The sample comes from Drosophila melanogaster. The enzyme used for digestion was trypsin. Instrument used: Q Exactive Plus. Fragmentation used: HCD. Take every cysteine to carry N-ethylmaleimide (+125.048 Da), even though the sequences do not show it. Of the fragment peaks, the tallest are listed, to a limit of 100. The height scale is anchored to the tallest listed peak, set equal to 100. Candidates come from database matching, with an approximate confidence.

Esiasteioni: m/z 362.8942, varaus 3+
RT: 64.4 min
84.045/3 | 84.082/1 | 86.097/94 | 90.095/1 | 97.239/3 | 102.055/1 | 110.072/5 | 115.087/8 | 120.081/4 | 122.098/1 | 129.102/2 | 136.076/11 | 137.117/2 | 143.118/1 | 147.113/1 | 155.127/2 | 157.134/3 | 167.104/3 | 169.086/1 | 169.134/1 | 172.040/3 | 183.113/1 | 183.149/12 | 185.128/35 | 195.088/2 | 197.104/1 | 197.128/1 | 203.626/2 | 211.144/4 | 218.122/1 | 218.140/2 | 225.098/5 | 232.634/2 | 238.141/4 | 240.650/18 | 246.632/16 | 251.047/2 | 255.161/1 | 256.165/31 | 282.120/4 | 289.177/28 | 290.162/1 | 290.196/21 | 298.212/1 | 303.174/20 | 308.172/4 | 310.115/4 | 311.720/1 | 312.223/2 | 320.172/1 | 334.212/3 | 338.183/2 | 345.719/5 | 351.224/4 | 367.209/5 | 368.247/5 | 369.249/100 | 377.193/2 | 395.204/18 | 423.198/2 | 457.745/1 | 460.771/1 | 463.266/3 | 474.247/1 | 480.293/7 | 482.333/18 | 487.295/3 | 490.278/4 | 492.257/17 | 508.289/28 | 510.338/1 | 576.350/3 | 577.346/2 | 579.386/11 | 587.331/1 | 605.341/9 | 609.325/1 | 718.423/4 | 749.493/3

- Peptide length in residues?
  It contains 10 residues.

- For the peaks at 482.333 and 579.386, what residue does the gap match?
  The gap is 97.053, which matches proline (P), residue mass 97.053.

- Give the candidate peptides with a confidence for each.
  ISHGLPILAR[Label:13C(6)15N(4)] (confident)

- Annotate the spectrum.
  86.097 imm. L/I, 110.072 imm. H, 183.113 b2-18, 183.149 LP-28 internal, 185.128 y1, 195.088 HG internal, 197.104 SH-28 internal, 211.144 LP internal, 225.098 SH internal, 256.165 y2, 282.120 SHG internal, 290.196 y5^2+, 298.212 ILA internal, 303.174 b6^2+, 308.172 HGL internal, 320.172 b3-18, 338.183 b3, 367.209 a4, 369.249 y3, 377.193 b4-18, 395.204 b4, 480.293 a5, 482.333 y4, 487.295 y9^2+, 490.278 b5-18, 508.289 b5, 577.346 a6, 579.386 y5, 587.331 b6-18, 605.341 b6, 718.423 b7, 749.493 y7

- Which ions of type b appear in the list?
  b3, b4, b5, b6 and b7.

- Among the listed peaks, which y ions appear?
  y1, y2, y3, y4, y5, y7 and y9.

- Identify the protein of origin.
  Importin subunit alpha (Kap-alpha1, O76521), residues 263 to 272.

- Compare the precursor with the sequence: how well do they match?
  Computed m/z 362.8934, giving +2.1 ppm error.